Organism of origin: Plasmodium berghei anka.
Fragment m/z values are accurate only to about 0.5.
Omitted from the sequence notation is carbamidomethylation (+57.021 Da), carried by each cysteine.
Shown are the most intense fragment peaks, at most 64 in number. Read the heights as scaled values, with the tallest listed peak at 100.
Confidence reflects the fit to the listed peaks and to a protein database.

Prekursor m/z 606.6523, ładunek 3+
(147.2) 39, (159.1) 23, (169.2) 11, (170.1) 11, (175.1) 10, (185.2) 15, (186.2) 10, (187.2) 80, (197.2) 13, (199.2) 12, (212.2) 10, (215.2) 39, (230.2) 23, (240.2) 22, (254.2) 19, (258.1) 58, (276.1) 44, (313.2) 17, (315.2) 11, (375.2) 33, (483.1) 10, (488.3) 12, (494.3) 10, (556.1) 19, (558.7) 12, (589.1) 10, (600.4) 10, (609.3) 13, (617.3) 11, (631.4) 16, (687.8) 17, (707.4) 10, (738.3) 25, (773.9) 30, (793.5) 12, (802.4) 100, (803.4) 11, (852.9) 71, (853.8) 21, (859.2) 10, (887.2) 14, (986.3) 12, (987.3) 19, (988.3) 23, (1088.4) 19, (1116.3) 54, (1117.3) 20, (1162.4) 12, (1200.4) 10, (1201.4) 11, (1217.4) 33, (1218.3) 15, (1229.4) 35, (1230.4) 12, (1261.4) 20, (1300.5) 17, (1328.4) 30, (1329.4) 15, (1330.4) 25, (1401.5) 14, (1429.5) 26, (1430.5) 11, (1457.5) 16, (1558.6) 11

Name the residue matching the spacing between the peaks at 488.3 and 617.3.
That is a gap of 129.0, so it matches glutamate (E) (residue mass 129.0).

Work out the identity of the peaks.
y1 = 147.2 | y2 = 276.1 | y3 = 375.2 | y4 = 488.3 | y5 = 617.3 | y9 = 1162.4 | y10 = 1261.4 | y10++ = 631.4 | y11++ = 687.8 | y12++ = 738.3 | y13++ = 773.9 | y14++ = 802.4 | y15++ = 852.9 | b2 = 215.2 | b11 = 1201.4 | b12 = 1330.4 | y2-H2O = 258.1 | y5-NH3 = 600.4 | y14-H2O++ = 793.5 | b2-H2O = 197.2 | b3-H2O = 254.2 | a2 = 187.2 | a4 = 315.2

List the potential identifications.
#1 ITGATIVNRCDEIVEK	99%

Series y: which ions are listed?
y1, y2, y3, y4, y5, y9, y10, y11, y12, y13, y14 and y15.

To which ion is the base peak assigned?
m/z 802.4 is assigned as y14++, that is, the last 14 residues (GATIVNRCDEIVEK), charge 2+.

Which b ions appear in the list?
b2, b11 and b12.

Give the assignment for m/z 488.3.
m/z 488.3 is identified as y4, representing the last 4 residues (IVEK), charge 1+.